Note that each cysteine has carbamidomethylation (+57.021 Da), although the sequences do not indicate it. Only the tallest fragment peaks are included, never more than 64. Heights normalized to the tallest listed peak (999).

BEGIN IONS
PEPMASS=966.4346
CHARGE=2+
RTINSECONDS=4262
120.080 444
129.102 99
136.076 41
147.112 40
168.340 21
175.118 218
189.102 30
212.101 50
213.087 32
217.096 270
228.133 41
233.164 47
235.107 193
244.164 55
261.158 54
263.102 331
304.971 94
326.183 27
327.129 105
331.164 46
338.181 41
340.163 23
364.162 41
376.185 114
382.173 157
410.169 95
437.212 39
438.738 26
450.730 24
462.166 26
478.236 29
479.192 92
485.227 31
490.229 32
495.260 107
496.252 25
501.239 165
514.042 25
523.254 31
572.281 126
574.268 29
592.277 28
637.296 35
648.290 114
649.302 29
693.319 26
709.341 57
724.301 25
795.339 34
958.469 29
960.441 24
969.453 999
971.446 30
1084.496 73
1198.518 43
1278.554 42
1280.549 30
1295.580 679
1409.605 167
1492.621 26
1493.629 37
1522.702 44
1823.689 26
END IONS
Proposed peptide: FN[Deamidated]FLNPNDPYHAYYR, almost certain, 98%
PTMs: deamidation on N2 | Calculated monoisotopic mass: 1930.8638 Da | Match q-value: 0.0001 | Residues the ladder does not order: F1-N2, N7-D8, P9-Y10
Annotated peaks:
120.080 → Imm-F
136.076 → Imm-Y
175.118 → y1
212.101 → int. NP
213.087 → int. DP
228.133 → int. LN
233.164 → int. FL-28
235.107 → a2
261.158 → int. FL
263.102 → b2
327.129 → int. PND
338.181 → y2
376.185 → int. N[Deamidated]FL
382.173 → a3
410.169 → b3
485.227 → y7^2
490.229 → int. N[Deamidated]FLN
495.260 → a4
501.239 → y3
523.254 → b4
572.281 → y4
637.296 → b5
648.290 → y10^2
709.341 → y5
724.301 → int. PNDPYH
795.339 → int. PYHAYY
969.453 → y7
1198.518 → y9
1278.554 → y10-17
1295.580 → y10
1409.605 → y11
1522.702 → y12

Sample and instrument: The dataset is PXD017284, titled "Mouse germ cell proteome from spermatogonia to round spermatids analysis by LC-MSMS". Species sampled: Mus musculus. Proteomic profiling of mouse male germ cells isolated at nine sub-stages of spermatogenesis, from spermatogonia through meiosis to round spermatids. Each sample's peptides were split into five high-pH fractions and each fraction was analysed three times. Experimental condition: material: male germ cells; fraction: fraction 3. Digestion: trypsin. The instrument was Q Exactive HF, and the fragmentation method was HCD.